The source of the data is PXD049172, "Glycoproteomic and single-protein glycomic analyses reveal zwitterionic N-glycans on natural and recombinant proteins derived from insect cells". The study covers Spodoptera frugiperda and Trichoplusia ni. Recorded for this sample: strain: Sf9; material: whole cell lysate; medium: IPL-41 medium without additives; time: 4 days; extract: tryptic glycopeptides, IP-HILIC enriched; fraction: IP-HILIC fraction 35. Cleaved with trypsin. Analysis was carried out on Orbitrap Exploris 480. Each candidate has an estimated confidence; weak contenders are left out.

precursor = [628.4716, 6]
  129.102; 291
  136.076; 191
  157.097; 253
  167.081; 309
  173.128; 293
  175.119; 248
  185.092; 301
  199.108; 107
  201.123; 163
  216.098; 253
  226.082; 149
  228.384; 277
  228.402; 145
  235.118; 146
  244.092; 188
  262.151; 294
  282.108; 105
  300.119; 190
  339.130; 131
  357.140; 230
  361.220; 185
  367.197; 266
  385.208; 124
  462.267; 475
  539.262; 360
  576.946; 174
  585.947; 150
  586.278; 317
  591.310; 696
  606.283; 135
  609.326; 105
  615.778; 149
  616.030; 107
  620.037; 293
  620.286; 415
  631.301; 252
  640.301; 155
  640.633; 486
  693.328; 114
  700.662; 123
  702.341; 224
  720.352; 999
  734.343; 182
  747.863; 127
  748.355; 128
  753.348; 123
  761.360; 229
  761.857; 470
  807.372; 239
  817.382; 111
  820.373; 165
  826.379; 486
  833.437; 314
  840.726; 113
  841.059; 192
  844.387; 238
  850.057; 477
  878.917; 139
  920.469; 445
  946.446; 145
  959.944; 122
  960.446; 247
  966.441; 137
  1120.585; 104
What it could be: {"ERHNRPTAN(deam)GHNHPHYPTTSNGAPSLSLEETVSR isolated at M+1": "70%", "ERHN(deam)RPTANGHNHPHYPTTSNGAPSLSLEETVSR isolated at M+1": "15%"}
Measured neutral mass: 3764.786 Da (M+1 peak)
Annotation, taking the likeliest candidate: 136.076 is Y immonium, 157.097 is int PS-CO, 167.081 is int PS-H2O, 173.128 is int SL-CO, 175.119 is y1, 185.092 is int PS, 199.108 is int PT, 201.123 is int SL, 235.118 is int HP, 244.092 is int AN(deam)G, 262.151 is y2, 361.220 is y3, 385.208 is int PSLS, 462.267 is y4, 539.262 is b9^2, 586.278 is b15^3, 591.310 is y5, 609.326 is y11^2, 640.633 is b16^3, 693.328 is b12^2, 702.341 is y6-H2O, 720.352 is y6, 753.348 is b13-NH3^2, 761.857 is b13^2, 807.372 is b21^3, 826.379 is b22^3, 833.437 is y7, 850.057 is b23^3, 878.917 is b15^2, 920.469 is y8, 960.446 is b16^2, 1120.585 is y10